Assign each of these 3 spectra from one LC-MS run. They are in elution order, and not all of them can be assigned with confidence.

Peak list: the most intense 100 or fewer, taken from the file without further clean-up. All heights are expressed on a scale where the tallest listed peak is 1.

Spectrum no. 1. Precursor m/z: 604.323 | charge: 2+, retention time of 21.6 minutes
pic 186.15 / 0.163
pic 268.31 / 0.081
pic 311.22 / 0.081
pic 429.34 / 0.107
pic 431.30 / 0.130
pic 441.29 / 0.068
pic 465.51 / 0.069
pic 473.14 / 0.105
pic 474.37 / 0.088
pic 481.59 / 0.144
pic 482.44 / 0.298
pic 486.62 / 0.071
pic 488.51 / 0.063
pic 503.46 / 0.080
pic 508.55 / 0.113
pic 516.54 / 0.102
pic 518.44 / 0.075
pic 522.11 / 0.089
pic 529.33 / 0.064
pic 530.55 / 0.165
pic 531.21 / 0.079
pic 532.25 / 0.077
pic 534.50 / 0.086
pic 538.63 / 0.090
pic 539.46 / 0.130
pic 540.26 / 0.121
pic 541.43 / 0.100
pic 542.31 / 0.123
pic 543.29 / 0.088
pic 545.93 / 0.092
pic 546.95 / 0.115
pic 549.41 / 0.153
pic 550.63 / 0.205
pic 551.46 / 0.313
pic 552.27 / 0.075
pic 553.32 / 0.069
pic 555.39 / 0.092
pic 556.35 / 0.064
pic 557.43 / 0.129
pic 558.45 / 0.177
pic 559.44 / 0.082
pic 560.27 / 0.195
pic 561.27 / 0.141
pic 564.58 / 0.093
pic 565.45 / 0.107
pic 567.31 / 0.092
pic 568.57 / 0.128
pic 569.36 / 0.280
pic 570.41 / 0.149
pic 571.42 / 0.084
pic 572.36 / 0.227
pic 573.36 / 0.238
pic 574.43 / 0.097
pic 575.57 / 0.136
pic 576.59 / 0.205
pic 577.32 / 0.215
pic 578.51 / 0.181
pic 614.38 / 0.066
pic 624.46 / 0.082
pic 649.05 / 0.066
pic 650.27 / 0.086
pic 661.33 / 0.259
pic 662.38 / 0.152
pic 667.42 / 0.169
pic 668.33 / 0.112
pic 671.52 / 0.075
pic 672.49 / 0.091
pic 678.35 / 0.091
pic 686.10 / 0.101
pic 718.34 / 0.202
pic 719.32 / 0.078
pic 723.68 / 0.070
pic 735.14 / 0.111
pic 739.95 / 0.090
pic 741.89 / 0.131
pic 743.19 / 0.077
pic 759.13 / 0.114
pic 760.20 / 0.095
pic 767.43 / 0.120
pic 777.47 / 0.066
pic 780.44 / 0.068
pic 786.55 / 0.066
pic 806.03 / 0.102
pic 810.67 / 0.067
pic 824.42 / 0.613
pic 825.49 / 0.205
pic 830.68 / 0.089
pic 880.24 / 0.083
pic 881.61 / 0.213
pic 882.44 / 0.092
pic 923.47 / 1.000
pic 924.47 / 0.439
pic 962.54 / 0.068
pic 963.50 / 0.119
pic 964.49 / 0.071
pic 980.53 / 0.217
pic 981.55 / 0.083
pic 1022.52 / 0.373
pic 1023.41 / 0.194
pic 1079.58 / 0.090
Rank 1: (cam)-KVVYTENAAR
Confidence: weak
Not ruled out: K(cam)VVYTENAAR [very weak]
Fragment annotation under the best match:
b1: 186.15
y4: 431.30
b4-H2O: 529.33
y5-H2O: 542.31
y5: 560.27
y6: 661.33
b6: 777.47
y7: 824.42
y7+i: 825.49
y8: 923.47
y8+i: 924.47
b8: 962.54
y9: 1022.52
y9+i: 1023.41

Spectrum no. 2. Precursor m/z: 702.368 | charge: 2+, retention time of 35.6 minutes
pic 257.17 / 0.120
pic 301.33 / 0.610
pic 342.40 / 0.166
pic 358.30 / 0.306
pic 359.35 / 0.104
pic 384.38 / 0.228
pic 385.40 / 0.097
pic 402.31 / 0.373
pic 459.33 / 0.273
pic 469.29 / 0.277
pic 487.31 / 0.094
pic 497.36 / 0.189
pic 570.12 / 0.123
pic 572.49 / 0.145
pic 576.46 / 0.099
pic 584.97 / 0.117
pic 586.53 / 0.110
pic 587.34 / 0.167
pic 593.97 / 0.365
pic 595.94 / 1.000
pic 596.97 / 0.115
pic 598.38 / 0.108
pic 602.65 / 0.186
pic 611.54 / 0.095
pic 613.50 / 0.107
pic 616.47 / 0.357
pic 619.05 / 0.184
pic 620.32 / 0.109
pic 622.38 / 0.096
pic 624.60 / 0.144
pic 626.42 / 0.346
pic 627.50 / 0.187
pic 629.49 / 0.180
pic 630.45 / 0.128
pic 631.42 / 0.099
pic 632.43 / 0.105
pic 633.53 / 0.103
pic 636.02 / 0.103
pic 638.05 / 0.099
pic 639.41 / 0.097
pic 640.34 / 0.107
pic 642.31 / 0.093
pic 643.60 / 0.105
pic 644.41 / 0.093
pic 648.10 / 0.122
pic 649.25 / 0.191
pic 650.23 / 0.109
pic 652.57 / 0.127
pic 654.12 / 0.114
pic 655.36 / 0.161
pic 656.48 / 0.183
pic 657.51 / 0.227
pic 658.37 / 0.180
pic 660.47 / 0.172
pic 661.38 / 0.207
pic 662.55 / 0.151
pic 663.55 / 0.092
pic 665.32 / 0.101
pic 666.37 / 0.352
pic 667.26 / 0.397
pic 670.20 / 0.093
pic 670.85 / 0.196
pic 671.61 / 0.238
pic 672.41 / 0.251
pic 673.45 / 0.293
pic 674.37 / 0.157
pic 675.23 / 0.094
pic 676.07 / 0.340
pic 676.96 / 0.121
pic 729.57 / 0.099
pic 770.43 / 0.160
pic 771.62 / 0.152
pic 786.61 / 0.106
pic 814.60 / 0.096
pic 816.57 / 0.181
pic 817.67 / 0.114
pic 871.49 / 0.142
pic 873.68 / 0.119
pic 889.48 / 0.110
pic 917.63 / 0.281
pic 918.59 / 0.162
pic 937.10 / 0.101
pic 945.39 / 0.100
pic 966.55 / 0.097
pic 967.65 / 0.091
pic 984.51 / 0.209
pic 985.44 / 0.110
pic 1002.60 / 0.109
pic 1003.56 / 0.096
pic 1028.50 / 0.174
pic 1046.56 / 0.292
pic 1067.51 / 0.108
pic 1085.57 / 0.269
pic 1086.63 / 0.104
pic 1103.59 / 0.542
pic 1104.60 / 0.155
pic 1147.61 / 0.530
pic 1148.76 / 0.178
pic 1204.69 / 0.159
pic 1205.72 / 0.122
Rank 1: (cam)-AQTETSITLTPGK
Confidence: moderate
Fragment annotation:
b2: 257.17
y3: 301.33
b3: 358.30
b3+i: 359.35
y4: 402.31
a4 or y9(2+): 459.33
b4-H2O: 469.29
b4: 487.31
y5-H2O: 497.36
y6: 616.47
y7: 729.57
b7-H2O: 770.43
y8: 816.57
y8+i: 817.67
b8-H2O: 871.49
b8: 889.48
y9: 917.63
y9+i: 918.59
b9: 1002.60
y10: 1046.56
b10-H2O: 1085.57
b10: 1103.59
b10+i: 1104.60
y11: 1147.61
y11+i: 1148.76

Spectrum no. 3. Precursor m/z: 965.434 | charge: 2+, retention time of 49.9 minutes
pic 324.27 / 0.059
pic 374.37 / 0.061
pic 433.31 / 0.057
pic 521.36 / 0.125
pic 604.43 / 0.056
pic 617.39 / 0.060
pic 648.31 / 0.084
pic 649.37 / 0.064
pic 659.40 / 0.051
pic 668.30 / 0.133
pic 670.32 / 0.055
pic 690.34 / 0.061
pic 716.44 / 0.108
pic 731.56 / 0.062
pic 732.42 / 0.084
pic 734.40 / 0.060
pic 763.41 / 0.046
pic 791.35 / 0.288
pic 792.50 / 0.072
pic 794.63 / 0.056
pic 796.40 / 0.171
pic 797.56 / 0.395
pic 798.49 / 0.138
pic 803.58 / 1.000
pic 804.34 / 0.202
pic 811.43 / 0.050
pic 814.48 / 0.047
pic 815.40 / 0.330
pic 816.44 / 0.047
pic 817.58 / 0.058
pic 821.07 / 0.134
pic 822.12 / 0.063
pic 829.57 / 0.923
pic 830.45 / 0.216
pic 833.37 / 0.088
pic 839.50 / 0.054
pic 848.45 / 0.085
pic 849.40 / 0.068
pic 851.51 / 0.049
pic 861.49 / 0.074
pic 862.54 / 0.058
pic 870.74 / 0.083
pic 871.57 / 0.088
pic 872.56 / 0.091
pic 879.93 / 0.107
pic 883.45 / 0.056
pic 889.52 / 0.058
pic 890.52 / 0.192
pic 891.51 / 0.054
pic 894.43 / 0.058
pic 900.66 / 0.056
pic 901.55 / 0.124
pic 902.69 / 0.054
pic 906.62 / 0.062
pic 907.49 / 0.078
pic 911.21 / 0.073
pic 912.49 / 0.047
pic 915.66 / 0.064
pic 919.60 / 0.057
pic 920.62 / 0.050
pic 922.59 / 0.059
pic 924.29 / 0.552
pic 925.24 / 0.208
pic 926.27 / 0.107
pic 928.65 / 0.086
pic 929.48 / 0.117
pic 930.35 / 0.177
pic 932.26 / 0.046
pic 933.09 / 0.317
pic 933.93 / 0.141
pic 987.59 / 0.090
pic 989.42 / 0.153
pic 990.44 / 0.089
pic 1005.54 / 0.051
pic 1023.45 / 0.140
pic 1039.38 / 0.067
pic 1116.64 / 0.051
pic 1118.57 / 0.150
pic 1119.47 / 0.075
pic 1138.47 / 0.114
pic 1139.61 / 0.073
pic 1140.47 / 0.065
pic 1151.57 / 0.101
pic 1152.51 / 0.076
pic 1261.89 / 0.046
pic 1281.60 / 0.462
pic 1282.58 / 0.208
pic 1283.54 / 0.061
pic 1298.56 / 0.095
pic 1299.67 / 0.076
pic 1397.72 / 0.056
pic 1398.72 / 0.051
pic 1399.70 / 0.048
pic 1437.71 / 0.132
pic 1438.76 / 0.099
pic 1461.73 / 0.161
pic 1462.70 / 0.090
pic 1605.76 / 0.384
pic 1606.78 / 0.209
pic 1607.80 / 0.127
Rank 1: YC(cam)PAGVYEVVTQEDGNK isolated at M+1
Confidence: very strong
Fragment annotation:
y4: 433.31
b6: 648.31
y6: 690.34
y7: 791.35
y7+i: 792.50
y15(2+): 803.58
b7: 811.43
y16(2+): 883.45
y8: 890.52
y8+i: 891.51
y9: 989.42
y9+i: 990.44
b9: 1039.38
y10: 1118.57
y10+i: 1119.47
b10: 1138.47
b10+i: 1139.61
y11: 1281.60
y11+i: 1282.58
y13: 1437.71
y13+i: 1438.76
y15: 1605.76
y15+i: 1606.78

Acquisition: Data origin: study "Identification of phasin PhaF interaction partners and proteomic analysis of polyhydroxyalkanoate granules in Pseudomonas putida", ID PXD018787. The sample was prepared from Pseudomonas putida KT2440. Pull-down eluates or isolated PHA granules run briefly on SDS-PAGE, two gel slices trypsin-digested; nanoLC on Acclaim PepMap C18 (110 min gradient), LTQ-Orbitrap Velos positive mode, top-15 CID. Proteins were proteolysed with trypsin. Fragment spectra were generated by CID and measured on LTQ Orbitrap Velos. Fragments were measured at unit resolution, so match them within 0.5 m/z.